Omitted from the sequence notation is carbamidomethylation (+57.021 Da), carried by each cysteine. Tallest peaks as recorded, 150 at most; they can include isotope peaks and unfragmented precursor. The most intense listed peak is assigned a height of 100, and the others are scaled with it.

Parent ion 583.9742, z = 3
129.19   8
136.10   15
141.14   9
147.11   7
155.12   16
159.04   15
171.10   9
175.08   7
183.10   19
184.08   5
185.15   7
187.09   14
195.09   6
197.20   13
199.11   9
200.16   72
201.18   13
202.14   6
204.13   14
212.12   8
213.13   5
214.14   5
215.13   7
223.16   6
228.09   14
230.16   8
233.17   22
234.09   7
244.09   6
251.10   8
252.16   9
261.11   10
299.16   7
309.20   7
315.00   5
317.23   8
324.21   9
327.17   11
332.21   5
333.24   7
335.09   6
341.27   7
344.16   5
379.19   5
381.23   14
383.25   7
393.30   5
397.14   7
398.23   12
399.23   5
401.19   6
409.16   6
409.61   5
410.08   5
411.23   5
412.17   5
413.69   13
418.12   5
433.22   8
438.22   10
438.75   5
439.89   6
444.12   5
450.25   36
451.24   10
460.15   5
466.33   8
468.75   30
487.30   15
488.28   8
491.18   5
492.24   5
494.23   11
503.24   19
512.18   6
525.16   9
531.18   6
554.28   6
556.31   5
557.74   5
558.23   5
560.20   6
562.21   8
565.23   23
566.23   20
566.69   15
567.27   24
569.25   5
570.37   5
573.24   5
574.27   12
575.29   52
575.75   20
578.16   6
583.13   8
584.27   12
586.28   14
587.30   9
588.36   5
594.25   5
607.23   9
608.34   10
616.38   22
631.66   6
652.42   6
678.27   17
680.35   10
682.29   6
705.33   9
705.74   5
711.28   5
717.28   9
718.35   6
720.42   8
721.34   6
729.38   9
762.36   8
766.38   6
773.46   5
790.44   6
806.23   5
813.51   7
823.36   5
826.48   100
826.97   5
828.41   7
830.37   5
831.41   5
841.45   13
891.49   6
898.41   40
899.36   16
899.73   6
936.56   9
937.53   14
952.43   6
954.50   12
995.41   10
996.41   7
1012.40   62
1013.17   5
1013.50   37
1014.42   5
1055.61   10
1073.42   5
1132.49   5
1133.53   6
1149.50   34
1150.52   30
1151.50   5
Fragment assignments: 136.10 -> Y immonium, 175.08 -> y1, 200.16 -> a2, 228.09 -> b2, 341.27 -> b3, 433.22 -> y3-NH3, 450.25 -> y3, 451.24 -> y3 isotope, 565.23 -> y4, 575.29 -> y9 2+, 678.27 -> y5, 705.33 -> y11 2+, 720.42 -> b6-H2O, 823.36 -> y6-H2O, 841.45 -> y6, 898.41 -> y7, 899.36 -> y7 isotope, 995.41 -> y8-NH3, 996.41 -> y8-NH3 isotope, 1012.40 -> y8, 1149.50 -> y9, 1150.52 -> y9 isotope
Call: NILFIHNGYIDQFR (99%)
Formula: C82H120N22O21; Calculated monoisotopic mass: 1748.8998 Da; Explained intensity: 29%; Bonds covered: 10 of 13; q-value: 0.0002; Observed mass: 1748.901 Da

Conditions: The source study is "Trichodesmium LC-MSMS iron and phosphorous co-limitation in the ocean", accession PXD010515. The sample comes from Trichodesmium erythraeum IMS101. Sample conditions: strain: IMS101. The proteins had been digested by trypsin. Analysis was carried out on Orbitrap Fusion. The fragment scans are low resolution (about ±0.5 m/z).